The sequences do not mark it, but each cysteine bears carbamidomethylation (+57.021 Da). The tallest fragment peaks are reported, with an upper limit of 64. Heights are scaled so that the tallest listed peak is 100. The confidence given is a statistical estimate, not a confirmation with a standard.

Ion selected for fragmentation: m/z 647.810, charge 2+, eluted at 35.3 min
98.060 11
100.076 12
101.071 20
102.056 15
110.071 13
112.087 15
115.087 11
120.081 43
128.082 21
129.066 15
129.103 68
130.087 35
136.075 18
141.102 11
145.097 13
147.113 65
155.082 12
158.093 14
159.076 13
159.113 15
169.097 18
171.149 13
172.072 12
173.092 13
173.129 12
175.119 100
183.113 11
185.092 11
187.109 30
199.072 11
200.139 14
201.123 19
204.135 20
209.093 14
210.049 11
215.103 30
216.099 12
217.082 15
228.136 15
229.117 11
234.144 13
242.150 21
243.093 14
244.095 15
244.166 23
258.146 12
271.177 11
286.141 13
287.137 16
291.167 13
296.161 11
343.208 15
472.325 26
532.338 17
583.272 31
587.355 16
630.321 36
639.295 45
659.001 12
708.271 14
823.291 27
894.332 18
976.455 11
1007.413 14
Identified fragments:
* 175.12 = y1+
* 639.30 = precursor-NH3++
* 823.29 = b7+
* 472.33 = y4+
* 894.33 = b8+
* 587.36 = y5+
* 112.09 = immonium R-NH3
* 102.06 = immonium E
* 1007.41 = b9+
* 708.27 = b6+
* 158.09 = y1-NH3+
* 271.18 = y2-NH3+
Hits:
  RM[+31.9898]GESDDAILR: likely, 80%
Observed mass: 1293.605 Da

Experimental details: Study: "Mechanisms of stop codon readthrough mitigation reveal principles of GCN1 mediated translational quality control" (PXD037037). Organisms in this study: Caenorhabditis elegans and Homo sapiens. Enzyme used for proteolysis: trypsin. Instrument used: Q Exactive HF. Fragmentation used: HCD.